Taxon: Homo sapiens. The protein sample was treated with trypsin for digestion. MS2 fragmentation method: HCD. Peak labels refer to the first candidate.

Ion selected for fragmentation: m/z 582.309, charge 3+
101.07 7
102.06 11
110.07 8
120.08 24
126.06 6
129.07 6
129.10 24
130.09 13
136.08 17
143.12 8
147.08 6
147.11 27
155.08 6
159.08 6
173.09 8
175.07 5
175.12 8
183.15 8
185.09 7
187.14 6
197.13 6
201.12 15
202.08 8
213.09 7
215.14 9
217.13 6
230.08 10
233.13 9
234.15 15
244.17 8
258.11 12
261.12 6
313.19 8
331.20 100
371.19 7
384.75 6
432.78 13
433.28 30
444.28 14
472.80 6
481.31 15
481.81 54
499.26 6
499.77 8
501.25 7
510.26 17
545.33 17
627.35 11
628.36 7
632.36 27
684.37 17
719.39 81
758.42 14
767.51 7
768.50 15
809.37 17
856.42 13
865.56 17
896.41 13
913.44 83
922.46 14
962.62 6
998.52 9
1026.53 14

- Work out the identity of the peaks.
  imm E = 102.06, y1-H2O = 129.10, y1-NH3 = 130.09, int SS-CO = 147.08, y1 = 147.11, int SS = 175.07, int PS = 185.09, int TL-CO = 187.14, int TL-H2O = 197.13, int IS = 201.12, a2 = 202.08, int TL = 215.14, b2 = 230.08, y2 = 234.15, y3-H2O = 313.19, y3 = 331.20, y4 = 444.28, b4 = 499.26, y5 = 545.33, y6 = 632.36, y7 = 719.39, y14++ = 758.42, b7 = 856.42, b8-NH3 = 896.41, b8 = 913.44, b9 = 1026.53

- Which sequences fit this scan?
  {"NDLRIEDGISSTLPSK": 0.99}

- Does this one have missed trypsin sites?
  Yes: after R4 (1 in all).

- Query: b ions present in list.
  b2, b4, b7, b8 and b9.

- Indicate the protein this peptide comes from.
  Leucine zipper protein 1 (LUZP1, Q86V48), residues 238 to 253.